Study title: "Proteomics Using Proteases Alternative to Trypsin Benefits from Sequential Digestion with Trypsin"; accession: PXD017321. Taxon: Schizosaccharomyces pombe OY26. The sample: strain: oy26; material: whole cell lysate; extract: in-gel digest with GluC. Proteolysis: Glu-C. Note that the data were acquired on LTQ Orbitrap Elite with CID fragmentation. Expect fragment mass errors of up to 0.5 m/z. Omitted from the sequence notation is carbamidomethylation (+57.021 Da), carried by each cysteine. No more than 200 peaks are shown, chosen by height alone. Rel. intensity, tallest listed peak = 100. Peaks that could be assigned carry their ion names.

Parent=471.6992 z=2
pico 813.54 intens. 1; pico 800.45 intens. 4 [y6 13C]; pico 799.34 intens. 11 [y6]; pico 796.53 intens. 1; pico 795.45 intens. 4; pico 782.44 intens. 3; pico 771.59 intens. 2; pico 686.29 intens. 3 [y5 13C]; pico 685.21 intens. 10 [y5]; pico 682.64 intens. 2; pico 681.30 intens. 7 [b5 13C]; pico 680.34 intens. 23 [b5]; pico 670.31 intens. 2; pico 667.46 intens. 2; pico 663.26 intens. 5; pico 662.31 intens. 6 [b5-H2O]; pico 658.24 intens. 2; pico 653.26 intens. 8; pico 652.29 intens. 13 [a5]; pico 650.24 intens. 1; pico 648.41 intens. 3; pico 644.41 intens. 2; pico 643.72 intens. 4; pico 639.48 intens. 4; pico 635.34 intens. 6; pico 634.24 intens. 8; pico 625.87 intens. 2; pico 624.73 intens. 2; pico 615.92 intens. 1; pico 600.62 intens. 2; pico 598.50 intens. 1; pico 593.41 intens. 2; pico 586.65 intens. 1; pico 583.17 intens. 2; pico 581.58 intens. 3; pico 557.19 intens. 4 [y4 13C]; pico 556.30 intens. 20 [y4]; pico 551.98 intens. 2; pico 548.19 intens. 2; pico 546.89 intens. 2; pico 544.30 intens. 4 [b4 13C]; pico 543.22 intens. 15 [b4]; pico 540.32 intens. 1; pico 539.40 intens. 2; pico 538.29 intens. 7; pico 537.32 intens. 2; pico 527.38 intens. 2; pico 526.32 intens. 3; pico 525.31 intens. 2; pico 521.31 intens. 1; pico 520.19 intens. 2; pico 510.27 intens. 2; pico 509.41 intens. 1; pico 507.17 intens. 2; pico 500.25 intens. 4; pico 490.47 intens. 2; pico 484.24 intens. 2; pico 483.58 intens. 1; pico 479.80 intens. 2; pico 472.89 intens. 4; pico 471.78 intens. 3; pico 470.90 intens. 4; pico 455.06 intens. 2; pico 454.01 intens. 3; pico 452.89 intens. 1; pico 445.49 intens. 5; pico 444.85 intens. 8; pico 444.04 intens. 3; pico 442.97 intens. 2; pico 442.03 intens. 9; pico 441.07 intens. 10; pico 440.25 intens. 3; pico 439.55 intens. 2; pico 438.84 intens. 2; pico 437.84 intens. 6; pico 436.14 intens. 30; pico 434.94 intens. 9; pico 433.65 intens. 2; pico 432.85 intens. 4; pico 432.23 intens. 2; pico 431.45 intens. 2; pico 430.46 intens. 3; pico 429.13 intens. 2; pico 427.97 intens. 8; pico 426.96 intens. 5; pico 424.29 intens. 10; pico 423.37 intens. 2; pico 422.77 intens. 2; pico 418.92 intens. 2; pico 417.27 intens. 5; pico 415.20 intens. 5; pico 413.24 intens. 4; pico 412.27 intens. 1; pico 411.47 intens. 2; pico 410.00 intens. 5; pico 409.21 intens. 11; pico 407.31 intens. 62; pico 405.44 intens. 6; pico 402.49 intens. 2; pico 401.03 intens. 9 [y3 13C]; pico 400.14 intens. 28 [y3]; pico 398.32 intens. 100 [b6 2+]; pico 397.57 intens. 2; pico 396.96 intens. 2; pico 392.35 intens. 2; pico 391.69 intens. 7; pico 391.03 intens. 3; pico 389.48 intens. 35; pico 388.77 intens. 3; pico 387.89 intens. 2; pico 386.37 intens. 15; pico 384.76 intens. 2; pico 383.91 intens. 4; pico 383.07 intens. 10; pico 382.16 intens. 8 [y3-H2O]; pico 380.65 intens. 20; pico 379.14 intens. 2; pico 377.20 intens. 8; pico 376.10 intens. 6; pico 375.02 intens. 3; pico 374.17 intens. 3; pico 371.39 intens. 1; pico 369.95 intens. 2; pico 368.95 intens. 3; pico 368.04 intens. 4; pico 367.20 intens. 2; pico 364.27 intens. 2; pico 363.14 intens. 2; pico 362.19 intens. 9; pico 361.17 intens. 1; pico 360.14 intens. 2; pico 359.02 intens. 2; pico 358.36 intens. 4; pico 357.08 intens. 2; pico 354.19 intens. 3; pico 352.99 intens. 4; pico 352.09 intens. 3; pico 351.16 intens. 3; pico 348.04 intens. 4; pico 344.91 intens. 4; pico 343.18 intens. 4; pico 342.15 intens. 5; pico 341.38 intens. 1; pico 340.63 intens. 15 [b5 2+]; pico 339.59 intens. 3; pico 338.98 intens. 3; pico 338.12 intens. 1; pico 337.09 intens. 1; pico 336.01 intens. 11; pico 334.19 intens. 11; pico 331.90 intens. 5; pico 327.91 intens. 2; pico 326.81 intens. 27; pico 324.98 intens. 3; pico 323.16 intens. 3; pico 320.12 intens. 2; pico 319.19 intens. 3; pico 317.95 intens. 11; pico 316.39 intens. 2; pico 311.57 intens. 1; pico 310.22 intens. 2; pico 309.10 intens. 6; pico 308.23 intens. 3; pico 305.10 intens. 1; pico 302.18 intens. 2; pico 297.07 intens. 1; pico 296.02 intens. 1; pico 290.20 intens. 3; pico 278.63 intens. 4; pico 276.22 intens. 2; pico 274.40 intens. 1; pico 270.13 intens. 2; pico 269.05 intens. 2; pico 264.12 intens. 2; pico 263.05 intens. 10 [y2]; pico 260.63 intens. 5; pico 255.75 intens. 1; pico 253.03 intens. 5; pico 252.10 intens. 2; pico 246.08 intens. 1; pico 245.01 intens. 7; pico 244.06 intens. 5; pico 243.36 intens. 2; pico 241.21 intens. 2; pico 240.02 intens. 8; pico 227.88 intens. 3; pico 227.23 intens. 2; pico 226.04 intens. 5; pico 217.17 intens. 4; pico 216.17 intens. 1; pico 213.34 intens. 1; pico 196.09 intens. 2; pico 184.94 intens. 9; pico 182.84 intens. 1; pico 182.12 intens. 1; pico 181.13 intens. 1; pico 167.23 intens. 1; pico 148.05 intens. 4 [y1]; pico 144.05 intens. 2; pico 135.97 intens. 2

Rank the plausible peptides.
[+42.0106]-TNERHDE
Assignment confidence: 0.99

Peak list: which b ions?
b4, b5 and b6.

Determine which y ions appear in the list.
y1, y2, y3, y4, y5 and y6.